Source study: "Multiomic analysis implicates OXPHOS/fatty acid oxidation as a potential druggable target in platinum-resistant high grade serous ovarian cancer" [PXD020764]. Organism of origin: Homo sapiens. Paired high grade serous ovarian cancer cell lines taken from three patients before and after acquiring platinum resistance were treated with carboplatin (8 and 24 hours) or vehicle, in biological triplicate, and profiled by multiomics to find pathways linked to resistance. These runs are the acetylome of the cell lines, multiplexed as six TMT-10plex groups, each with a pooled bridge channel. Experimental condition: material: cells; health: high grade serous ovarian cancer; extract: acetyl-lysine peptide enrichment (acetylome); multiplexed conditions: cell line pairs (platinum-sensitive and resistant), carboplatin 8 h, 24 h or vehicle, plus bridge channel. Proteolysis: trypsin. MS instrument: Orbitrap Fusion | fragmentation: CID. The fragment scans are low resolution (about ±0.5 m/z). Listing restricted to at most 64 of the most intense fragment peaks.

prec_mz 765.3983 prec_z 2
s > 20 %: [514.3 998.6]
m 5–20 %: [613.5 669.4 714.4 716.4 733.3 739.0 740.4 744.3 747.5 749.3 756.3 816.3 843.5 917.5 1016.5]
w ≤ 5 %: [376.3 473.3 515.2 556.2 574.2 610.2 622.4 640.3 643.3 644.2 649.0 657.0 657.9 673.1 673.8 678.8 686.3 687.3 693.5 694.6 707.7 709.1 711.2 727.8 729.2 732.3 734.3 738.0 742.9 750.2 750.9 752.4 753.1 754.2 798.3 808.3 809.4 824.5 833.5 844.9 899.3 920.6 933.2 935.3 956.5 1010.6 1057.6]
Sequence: (+42.01)-MEK(+42.01)TLETVPLER
Match confidence: 0.99
Mods: acetylation on the N-terminus and acetylation on K3
Formula: C66H112N16O23S
Monoisotopic mass: 1528.7807 Da
Intensity explained: 65%
Assigned peaks: b3 (473.3), y4 (514.3), y4 iso1 (515.2), b4-18 (556.2), b4 (574.2), y5 (613.5), b5-18 (669.4), b5 (687.3), y6 (714.4), parent-18^2+ (756.3), b6-18 (798.3), b6 (816.3), y7 (843.5), b7-18 (899.3), b7 (917.5), y8 (956.5), b8-18 (998.6), b8 (1016.5), y9 (1057.6)